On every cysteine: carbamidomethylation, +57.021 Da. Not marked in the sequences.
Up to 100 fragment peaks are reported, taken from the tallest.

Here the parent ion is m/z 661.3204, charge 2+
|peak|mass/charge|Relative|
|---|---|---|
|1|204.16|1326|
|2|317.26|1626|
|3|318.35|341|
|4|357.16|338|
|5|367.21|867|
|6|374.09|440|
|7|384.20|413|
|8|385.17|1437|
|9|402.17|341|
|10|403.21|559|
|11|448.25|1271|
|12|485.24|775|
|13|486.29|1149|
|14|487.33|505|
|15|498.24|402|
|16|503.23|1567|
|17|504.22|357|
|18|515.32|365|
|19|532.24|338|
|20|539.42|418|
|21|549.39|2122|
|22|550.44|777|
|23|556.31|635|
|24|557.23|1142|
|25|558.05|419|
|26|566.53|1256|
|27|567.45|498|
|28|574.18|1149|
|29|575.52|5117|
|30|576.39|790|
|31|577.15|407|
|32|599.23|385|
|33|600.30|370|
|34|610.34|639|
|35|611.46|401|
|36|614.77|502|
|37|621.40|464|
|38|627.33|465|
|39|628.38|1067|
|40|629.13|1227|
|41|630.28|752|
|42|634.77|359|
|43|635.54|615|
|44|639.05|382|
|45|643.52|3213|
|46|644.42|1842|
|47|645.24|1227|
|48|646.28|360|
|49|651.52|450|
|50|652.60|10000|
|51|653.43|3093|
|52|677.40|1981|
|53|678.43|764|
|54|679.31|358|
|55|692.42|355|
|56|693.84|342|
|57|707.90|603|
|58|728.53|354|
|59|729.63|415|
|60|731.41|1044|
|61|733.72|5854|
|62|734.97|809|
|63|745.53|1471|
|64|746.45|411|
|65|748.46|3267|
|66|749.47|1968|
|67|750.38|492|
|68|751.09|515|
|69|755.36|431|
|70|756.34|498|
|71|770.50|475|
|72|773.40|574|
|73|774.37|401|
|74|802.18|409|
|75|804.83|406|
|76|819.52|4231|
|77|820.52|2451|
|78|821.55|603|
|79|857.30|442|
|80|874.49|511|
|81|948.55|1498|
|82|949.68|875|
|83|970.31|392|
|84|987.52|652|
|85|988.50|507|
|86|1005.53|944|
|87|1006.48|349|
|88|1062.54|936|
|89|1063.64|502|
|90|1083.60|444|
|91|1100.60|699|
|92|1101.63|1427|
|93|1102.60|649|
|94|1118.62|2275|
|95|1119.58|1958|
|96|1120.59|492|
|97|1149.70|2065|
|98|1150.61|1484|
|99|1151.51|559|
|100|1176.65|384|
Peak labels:
652.60,precursor-H2O^2+
575.52,y(11)^2+
819.52,y(8)
748.46,y(7)
820.52,y(8) iso1
1118.62,b(11)
549.39,y(5)
1149.70,y(11)
677.40,y(6)
749.47,y(7) iso1
1119.58,b(11) iso1
317.26,y(3)
503.23,b(5)
948.55,y(9)
1150.61,y(11) iso1
1101.63,b(11)-NH3
204.16,y(2)
448.25,y(4)
574.18,b(6)
486.29,b(5)-NH3
557.23,b(6)-NH3
628.38,b(7)-NH3
731.41,y(7)-NH3
1005.53,b(10)
1062.54,y(10)
949.68,y(9) iso1
550.44,y(5) iso1
485.24,b(5)-H2O
678.43,y(6) iso1
1100.60,b(11)-H2O
987.52,b(10)-H2O
1102.60,b(11)-NH3 iso1
556.31,b(6)-H2O
773.40,b(8)
874.49,b(9)
487.33,b(5)-NH3 iso1
1063.64,y(10) iso1
756.34,b(8)-NH3
627.33,b(7)-H2O
755.36,b(8)-H2O
558.05,b(6)-NH3 iso1
504.22,b(5) iso1
1006.48,b(10) iso1
357.16,b(4)-NH3
Peptide matches:
- TASNEAAQTMIGK (0.99)
PTMs: none
Formula: C53H92N16O21S
Calculated monoisotopic mass: 1320.6344 Da
Precursor error: -6.1 ppm
Protein: eIF-4F 25 kDa subunit (CHLRE_03g199900v5, A8IXR5)
Residues: 156-168
Neutral mass: 1320.626 Da
Residues whose order the peaks leave open: T1-A2, G12-K13

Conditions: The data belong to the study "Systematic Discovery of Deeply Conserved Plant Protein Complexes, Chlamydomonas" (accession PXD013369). The specimen is from Chlamydomonas reinhardtii. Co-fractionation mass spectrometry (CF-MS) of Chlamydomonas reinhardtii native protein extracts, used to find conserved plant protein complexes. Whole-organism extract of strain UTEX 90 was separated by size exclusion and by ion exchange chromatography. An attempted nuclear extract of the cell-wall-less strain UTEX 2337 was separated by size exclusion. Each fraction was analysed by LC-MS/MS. Sample conditions: run type: fraction series; strain: UTEX 2337 (cell wall-less); material: whole cells; extract: nuclear extract (CelLytic PN kit); method: size exclusion fractionation (BioSep-SEC-s4000), Orbitrap Fusion; fraction: 34. The enzyme used for digestion was trypsin. Expect fragment mass errors of up to 0.5 m/z.